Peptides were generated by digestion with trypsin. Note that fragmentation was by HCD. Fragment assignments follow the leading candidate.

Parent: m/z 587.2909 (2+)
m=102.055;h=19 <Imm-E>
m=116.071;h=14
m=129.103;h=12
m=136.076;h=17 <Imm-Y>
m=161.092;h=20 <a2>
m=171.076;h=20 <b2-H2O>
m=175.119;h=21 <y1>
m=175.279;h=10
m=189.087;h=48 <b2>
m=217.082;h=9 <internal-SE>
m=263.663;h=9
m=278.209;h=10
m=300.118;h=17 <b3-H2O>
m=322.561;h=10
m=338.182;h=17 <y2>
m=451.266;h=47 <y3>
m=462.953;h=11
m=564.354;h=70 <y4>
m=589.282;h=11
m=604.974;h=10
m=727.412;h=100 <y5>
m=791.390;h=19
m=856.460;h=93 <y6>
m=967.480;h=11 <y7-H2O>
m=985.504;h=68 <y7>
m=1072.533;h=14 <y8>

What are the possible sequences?
TSEEYIIYR, confident, 99%

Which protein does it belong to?
Anaerobic ribonucleoside triphosphate reductase (nrdD, Q18CJ6), residues 85 to 93.